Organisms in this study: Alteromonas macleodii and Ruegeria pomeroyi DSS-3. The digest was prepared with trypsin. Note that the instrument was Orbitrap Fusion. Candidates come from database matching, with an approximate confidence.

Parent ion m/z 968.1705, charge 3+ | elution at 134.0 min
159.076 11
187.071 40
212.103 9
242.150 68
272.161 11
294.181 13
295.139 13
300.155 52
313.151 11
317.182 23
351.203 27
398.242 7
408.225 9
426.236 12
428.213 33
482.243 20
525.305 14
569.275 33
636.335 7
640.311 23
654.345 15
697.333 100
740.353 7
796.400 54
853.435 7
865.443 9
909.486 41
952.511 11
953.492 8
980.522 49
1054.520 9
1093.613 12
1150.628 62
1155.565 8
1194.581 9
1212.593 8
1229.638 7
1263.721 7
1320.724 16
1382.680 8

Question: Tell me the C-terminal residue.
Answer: Lysine, i.e. K.

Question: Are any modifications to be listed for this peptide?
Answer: No modification to report.

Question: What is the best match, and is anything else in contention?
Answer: GELQPGGTIVEGTAGNTGIGLALVGASMGFK
Assignment confidence: 99%
Lower-ranked matches: none close

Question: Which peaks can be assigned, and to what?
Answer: 294.181: y2, 351.203: y3, 482.243: y4, 569.275: y5, 640.311: y6, 697.333: y7, 796.400: y8, 909.486: y9, 980.522: y10, 1093.613: y11, 1150.628: y12, 1263.721: y13, 1320.724: y14, 187.071: b2, 300.155: b3, 428.213: b4, 740.353: b8, 853.435: b9, 952.511: b10, 1229.638: y27-NH3 2+, 159.076: a2, 272.161: a3, 212.103: internal PGG, 242.150: internal LQ, 313.151: internal PGGT, 426.236: internal PGGTI, 525.305: internal PGGTIV

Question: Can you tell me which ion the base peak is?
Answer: m/z 697.333 = y7; the last 7 residues (GASMGFK), charge 1+.